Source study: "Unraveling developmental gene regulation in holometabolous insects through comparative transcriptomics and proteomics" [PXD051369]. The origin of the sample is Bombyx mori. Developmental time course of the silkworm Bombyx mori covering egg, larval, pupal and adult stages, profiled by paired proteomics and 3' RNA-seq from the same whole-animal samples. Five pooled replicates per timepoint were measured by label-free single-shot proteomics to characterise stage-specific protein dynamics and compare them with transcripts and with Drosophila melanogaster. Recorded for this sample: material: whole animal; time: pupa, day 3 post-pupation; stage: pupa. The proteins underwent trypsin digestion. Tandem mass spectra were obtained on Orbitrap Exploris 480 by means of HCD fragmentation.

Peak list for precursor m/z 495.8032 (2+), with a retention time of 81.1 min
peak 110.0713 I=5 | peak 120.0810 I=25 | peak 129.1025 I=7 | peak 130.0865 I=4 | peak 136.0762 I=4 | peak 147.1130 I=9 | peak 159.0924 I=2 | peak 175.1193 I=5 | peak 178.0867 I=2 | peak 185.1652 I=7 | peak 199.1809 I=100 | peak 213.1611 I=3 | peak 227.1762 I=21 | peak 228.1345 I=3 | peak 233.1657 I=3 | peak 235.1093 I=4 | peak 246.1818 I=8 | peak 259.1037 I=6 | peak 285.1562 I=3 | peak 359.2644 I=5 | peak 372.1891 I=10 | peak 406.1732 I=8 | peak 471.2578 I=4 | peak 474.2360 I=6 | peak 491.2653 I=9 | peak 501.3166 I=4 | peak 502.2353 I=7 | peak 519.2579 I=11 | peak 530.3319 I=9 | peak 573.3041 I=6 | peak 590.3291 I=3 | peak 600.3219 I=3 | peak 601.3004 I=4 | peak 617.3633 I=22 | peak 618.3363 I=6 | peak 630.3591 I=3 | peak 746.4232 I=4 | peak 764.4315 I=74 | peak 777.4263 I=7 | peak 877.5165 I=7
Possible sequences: {"LIFSGNLVK": "99%"}
PTMs: none; Calculated mass: 989.5910 Da; Bond coverage: 7 of 8; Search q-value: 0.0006; Taxon: Bombyx mori; Observed mass: 989.592 Da; Order not shown by the fragments: G5-N6
Matched peaks:
peak 110.0713 I=5 [none] | peak 120.0810 I=25 [imm(F)] | peak 129.1025 I=7 [y1-H2O] | peak 130.0865 I=4 [y1-NH3] | peak 136.0762 I=4 [none] | peak 147.1130 I=9 [y1] | peak 159.0924 I=2 [none] | peak 175.1193 I=5 [none] | peak 178.0867 I=2 [none] | peak 185.1652 I=7 [int. LV-CO] | peak 199.1809 I=100 [a2] | peak 213.1611 I=3 [int. LV] | peak 227.1762 I=21 [b2] | peak 228.1345 I=3 [int. NL] | peak 233.1657 I=3 [none] | peak 235.1093 I=4 [int. FS] | peak 246.1818 I=8 [y2] | peak 259.1037 I=6 [int. SGN] | peak 285.1562 I=3 [int. GNL] | peak 359.2644 I=5 [y3] | peak 372.1891 I=10 [int. SGNL] | peak 406.1732 I=8 [int. FSGN] | peak 471.2578 I=4 [none] | peak 474.2360 I=6 [none] | peak 491.2653 I=9 [none] | peak 501.3166 I=4 [none] | peak 502.2353 I=7 [none] | peak 519.2579 I=11 [none] | peak 530.3319 I=9 [y5] | peak 573.3041 I=6 [none] | peak 590.3291 I=3 [none] | peak 600.3219 I=3 [none] | peak 601.3004 I=4 [none] | peak 617.3633 I=22 [y6] | peak 618.3363 I=6 [none] | peak 630.3591 I=3 [none] | peak 746.4232 I=4 [y7-H2O] | peak 764.4315 I=74 [y7] | peak 777.4263 I=7 [none] | peak 877.5165 I=7 [y8]